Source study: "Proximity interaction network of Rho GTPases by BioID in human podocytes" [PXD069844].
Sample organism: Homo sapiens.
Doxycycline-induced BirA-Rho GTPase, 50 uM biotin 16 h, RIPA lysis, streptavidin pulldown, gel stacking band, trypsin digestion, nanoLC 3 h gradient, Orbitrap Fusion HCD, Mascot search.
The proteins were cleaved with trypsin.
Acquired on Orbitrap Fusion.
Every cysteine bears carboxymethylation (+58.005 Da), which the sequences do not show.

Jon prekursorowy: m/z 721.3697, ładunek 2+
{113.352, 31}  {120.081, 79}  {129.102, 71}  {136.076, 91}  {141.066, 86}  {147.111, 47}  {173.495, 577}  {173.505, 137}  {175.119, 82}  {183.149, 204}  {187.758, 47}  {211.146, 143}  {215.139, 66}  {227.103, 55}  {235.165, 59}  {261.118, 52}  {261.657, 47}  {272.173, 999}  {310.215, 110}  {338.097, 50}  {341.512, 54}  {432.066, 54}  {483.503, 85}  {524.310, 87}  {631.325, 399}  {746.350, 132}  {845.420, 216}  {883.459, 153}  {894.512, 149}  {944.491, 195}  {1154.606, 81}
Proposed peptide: GTEPIVVDPFDPR
Probability: 99%
Calculated mass: 1440.7249 Da | Intensity explained: 62% | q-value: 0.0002 | Taxon: Homo sapiens | Precursor neutral mass: 1440.725 Da
Annotation: 175.119 y1 +R, 272.173 y2 +P, 631.325 y5 +PFD, 746.350 y6 +D, 845.420 y7 +V, 944.491 y8 +V, 1154.606 y10 +PI, 141.066 b2-H2O, 183.149 int PI-CO, 211.146 int PI, 227.103 int EP, 310.215 int PIV, 524.310 int PIVVD, 120.081 immonium F